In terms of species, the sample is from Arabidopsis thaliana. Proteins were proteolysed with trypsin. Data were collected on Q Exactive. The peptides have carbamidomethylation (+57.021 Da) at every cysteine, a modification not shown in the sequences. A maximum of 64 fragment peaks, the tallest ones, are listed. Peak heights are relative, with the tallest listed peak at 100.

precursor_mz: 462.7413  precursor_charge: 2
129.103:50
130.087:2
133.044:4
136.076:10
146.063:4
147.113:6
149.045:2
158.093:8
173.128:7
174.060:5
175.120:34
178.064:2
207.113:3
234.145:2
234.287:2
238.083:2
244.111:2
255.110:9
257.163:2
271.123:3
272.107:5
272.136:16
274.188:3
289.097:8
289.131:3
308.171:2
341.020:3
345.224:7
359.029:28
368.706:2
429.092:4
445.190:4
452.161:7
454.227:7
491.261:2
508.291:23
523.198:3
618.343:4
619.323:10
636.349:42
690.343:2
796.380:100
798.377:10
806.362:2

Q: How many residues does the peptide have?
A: A total of 7 residues.

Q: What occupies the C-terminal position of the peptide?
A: Arginine, symbol R.

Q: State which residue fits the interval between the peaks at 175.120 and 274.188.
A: Gap 99.068: valine (V), residue mass 99.068.

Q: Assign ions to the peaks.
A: {"y1": 175.120, "y2": 274.188, "y3": 345.224, "y4": 508.291, "y5": 636.349, "y6": 796.380, "b2": 289.131, "y1-NH3": 158.093, "y2-NH3": 257.163, "y4-NH3": 491.261, "y5-NH3": 619.323, "b2-H2O": 271.123, "b2-NH3": 272.107, "precursor-NH3++": 454.227, "internal CQ": 289.097, "internal CQY": 452.161, "internal CQYA": 523.198, "imm. C(cam)": 133.044, "imm. Y": 136.076}

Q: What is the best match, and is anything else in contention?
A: KCQYAVR (confidence 0.99)